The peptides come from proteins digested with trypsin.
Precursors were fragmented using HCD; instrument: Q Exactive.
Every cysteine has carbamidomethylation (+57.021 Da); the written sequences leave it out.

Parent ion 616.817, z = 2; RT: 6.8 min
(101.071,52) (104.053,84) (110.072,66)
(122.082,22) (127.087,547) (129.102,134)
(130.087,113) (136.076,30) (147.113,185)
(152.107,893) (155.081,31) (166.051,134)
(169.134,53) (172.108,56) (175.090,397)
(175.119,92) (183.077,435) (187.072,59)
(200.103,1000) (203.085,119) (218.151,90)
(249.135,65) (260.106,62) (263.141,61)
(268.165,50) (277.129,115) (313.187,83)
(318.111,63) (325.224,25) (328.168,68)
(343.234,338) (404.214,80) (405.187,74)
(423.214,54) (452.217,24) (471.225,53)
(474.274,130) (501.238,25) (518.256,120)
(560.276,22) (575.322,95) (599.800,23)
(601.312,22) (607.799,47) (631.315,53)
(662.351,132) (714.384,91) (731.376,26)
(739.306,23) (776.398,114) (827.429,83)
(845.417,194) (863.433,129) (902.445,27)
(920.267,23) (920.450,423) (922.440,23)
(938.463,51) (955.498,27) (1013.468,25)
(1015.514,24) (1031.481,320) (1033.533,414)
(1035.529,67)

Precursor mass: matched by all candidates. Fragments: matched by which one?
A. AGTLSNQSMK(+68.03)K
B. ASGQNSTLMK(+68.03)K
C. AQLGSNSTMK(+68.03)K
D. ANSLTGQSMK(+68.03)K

C. Tally of matched b and y ions: 3 for A, 3 for B, 11 for C and 3 for D.

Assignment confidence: 99%
Labelled peaks: 101.071 is immonium Q | 104.053 is immonium M | 129.102 is y1-18 | 130.087 is y1-17 | 147.113 is y1 | 172.108 is a2 | 183.077 is b2-17 | 200.103 is b2 | 313.187 is b3 | 325.224 is y2-18 | 328.168 is internal MK(+68.03) | 343.234 is y2 | 423.214 is y7-18^2 | 452.217 is y8-17^2 | 474.274 is y3 | 575.322 is y4 | 662.351 is y5 | 776.398 is y6 | 845.417 is y7-18 | 863.433 is y7 | 902.445 is y8-18 | 920.450 is y8 | 1033.533 is y9